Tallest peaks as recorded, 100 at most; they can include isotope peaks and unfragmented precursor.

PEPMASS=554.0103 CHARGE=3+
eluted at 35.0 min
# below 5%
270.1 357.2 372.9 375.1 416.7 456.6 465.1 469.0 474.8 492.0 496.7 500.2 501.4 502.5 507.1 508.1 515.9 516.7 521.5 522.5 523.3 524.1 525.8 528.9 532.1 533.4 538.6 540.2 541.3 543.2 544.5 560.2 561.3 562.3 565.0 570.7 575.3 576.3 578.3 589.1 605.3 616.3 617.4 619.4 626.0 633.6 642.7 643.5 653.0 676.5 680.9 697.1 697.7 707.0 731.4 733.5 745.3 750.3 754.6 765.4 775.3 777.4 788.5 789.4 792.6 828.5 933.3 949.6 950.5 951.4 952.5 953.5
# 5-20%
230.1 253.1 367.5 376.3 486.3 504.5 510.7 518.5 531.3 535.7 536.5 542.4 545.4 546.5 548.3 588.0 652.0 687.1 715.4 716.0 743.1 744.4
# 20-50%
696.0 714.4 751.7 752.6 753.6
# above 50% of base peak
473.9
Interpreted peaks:
376.3	y1
473.9	y4^2
531.3	y5^2
588.0	y6^2
696.0	y8^2
270.1	b2
486.3	b4
714.4	b6
548.3	precursor-H2O^3
715.4	b6 isotope
First choice: LRSEIDNVK(tmt)K(tmt) (secure)
Mods: a TMT 6/10/11-plex tag on K9 and a TMT 6/10/11-plex tag on K10
Molecular formula: C67[13C]8H132N18[15N]2O21
Monoisotopic mass: 1659.0085 Da
Precursor mass error: +0.3 ppm
Intensity explained: 39%
Protein's organism: Homo sapiens
Stretches of unproven order: L1-R2, S3-E4, N7-K9

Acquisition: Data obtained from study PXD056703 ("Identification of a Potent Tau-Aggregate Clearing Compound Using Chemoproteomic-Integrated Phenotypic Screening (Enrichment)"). The sample is from Homo sapiens. Recorded for this sample: strain: SH-SY5Y; material: cell lysate; extract: streptavidin enrichment of probe-labelled proteins. Enzymatic digestion was performed using trypsin. The mass spectrometer used was Orbitrap Fusion Lumos, with CID as the fragmentation method. Expect fragment mass errors of up to 0.5 m/z.